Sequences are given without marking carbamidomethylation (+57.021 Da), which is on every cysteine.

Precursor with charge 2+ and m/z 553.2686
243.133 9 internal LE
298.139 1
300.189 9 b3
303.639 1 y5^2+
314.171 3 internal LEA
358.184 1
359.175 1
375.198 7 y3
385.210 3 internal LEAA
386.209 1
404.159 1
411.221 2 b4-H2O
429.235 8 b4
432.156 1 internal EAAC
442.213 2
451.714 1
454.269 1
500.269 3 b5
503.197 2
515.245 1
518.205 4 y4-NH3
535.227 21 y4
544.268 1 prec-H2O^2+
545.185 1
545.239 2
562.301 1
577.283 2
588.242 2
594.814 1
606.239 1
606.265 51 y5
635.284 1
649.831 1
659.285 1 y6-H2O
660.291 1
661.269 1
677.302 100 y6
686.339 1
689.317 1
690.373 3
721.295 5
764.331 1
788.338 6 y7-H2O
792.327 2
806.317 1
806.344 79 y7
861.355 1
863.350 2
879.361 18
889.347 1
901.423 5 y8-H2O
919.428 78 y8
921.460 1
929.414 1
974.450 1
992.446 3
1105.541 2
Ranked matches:
#1 SVLEAACAER - 99%
Molecular formula: C44H76N14O17S
Calculated mass: 1104.5234 Da
Precursor mass error: -0.6 ppm
Share of listed intensity explained: 84%
Cleavages seen: 6 of 9
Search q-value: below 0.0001
From protein: GT1/WbuB-like N-acetyl-L-fucosamine transferase (CCNA_03998, A0A0H3IZA3)
Residues: 286-295
Organism: Caulobacter vibrioides
Neutral mass: 1104.523 Da
Order not shown by the fragments: S1-V2, A8-R10
Probably co-isolated: ILSADDMQGR/2 at m/z 553.27, with 721.295 y6 | 792.327 y7 | 879.361 y8 | 992.446 y9

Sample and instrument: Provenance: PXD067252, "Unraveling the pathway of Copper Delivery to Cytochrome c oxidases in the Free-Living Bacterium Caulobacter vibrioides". Sample from Caulobacter vibrioides NA1000. The sample: strain: NA1000; material: whole cells. Digested with trypsin. Analysis was carried out on timsTOF Pro.